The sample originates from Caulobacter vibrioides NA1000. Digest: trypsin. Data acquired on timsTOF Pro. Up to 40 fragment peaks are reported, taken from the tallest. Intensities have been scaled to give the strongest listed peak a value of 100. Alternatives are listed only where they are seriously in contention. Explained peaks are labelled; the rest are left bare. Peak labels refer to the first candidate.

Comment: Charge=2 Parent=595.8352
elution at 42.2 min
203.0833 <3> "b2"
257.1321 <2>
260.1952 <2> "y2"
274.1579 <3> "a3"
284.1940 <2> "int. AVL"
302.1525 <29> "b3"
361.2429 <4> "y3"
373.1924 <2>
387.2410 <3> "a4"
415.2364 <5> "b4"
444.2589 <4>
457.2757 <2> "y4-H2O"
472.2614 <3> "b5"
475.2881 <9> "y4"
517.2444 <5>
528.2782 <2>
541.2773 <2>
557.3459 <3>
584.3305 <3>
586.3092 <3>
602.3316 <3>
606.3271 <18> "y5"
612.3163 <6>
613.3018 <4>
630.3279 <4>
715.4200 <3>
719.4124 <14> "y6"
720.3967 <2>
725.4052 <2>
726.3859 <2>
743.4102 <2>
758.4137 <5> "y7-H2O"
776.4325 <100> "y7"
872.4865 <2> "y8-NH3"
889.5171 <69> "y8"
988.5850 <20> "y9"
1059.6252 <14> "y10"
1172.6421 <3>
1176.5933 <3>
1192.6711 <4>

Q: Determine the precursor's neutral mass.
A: It is 1189.656 Da, since (m/z − 1.00728) × 2 gives that value.

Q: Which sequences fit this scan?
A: MAVLGLMNTLK [99%]

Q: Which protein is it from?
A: Short-chain alcohol dehydrogenase (CCNA_02178, A0A0H3C9R0), residues 171 to 181.

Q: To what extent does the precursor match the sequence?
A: With a calculated m/z of 595.8354, the error comes to -0.4 ppm.